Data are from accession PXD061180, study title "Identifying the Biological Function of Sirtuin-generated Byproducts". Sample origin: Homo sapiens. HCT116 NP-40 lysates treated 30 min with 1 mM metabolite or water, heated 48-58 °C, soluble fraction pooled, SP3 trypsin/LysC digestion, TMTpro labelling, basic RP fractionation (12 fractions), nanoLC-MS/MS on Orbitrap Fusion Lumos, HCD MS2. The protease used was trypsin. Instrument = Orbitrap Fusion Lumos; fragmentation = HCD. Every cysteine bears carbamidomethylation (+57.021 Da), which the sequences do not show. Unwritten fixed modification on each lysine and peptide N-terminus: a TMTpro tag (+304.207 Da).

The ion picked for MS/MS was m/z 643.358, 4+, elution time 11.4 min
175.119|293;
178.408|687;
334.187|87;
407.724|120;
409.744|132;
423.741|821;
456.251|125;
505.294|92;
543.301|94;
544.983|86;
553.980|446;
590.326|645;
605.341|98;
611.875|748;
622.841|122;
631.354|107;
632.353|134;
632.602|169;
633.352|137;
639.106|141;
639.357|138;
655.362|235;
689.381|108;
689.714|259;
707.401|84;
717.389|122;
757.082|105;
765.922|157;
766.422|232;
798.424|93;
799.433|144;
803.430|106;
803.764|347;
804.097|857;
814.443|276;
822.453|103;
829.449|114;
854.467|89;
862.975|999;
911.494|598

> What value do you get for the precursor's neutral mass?
Result 2569.403 Da; calc: (m/z − 1.00728) × 4.

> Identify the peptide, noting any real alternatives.
AEGAGRPPPATPPRPPPSTSAVR
Est. probability: 99%

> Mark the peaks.
175.119 y1+ +R | 717.389 y7+ | 814.443 y8+ +P | 407.724 y8++ | 911.494 y9+ +P | 456.251 y9++ | 631.354 y12++ +PPR | 765.922 y15++ +PAT | 543.301 y16+++ +P | 862.975 y17++ +P | 689.381 y21+++ | 505.294 b2+ +AE | 633.352 b4+ +GA | 423.741 b6++ +GR | 655.362 b11++ | 553.980 b14+++ +PPR | 766.422 b21+++ | 799.433 b22+++ +V | 622.841 y12-NH3++ | 854.467 y17-NH3++ | 829.449 b6-NH3+ | 639.106 precursor-NH3++++ | 632.353 internal PRPPPS | 639.357 precursor-NH3++++ iso1 | 689.714 y21+++ iso1